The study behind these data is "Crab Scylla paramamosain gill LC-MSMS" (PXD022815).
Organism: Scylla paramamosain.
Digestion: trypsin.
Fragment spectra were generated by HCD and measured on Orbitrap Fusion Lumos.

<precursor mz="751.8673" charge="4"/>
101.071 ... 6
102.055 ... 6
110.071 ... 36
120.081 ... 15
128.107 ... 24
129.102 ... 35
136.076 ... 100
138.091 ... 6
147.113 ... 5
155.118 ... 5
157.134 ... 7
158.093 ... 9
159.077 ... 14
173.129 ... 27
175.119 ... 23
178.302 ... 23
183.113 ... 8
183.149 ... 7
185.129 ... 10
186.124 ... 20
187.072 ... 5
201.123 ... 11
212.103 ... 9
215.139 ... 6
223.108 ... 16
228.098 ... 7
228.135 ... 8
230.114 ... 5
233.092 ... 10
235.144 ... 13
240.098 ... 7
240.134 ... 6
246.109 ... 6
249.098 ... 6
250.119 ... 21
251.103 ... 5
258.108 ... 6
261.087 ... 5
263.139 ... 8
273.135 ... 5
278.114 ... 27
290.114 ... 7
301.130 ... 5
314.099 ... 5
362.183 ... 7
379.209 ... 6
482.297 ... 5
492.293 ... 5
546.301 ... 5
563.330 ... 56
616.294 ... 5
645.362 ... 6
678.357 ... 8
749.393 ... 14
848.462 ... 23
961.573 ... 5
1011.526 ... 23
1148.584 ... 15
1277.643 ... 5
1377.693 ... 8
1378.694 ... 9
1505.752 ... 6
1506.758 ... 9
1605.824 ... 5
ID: VTGSYNYVDSEGKVQTQHYVADALGFR
Probability: 90%
Cleavages seen: 12 of 26
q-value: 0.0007
Order not shown by the fragments: V1-T2, G3-V14, T16-Q17, G25-F26
What each peak is: imm Q (101.07), imm E (102.06), imm H (110.07), imm F (120.08), imm Y (136.08), internal-AL-CO (157.13), y1-NH3 (158.09), internal-TG (159.08), a2 (173.13), y1 (175.12), b2-H2O (183.11), internal-AL (185.13), internal-GK (186.12), internal-EG (187.07), b2 (201.12), internal-QT-H2O (212.10), internal-SY-CO (223.11), internal-TGS-H2O (228.10), internal-VQ (228.14), internal-QT (230.11), internal-SY-H2O (233.09), internal-YV-CO (235.14), b3-H2O (240.13), internal-TGS (246.11), internal-YN-CO (250.12), internal-SY (251.10), internal-ADA (258.11), internal-YV (263.14), internal-HY-CO (273.14), internal-YN (278.11), internal-HY (301.13), y3-NH3 (362.18), y3 (379.21), y4 (492.29), y5-NH3 (546.30), y5 (563.33), y6 (678.36), y7 (749.39), y8 (848.46), y9 (1011.53), y10 (1148.58), y12 (1377.69), y12 M+1 (1378.69), y13 (1505.75), y13 M+1 (1506.76)